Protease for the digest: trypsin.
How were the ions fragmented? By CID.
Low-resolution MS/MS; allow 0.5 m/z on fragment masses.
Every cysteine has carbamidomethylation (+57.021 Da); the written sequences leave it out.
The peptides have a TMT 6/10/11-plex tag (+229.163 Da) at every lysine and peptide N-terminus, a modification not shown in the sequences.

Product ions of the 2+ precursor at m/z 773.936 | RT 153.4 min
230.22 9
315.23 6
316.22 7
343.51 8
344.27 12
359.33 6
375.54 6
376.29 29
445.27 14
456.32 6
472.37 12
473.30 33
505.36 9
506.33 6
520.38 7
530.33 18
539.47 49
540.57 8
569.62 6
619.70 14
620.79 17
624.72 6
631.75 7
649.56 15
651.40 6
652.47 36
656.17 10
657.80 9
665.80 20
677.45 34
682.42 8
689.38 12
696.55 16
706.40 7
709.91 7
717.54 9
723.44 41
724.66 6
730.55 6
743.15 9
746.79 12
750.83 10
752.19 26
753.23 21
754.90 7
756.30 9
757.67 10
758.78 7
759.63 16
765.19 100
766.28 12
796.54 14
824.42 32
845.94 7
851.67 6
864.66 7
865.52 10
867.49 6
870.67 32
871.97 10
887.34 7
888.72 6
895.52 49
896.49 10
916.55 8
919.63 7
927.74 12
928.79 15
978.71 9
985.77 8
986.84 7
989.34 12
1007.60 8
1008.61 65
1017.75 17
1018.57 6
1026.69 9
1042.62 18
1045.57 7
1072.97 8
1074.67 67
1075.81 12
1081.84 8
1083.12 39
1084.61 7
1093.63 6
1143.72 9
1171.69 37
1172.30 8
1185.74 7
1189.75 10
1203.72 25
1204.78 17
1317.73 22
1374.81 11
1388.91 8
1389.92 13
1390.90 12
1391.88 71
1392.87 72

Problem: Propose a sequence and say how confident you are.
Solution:
  NEGFFALYK	0.99

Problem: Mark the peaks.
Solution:
a1	316.22
b1	344.27
y1-NH3	359.33
y1	376.29
a2	445.27
b2-NH3	456.32
b2	473.30
b3	530.33
y2	539.47
y2 13C	540.57
y3	652.47
b4	677.45
y4-NH3	706.40
y4	723.44
precursor-H2O++	765.19
b5	824.42
a6	867.49
y5	870.67
b6	895.52
b6 13C	896.49
b7	1008.61
y6	1017.75
y6 13C	1018.57
y7	1074.67
y7 13C	1075.81
b8	1171.69
y8-H2O	1185.74
y8	1203.72
y8 13C	1204.78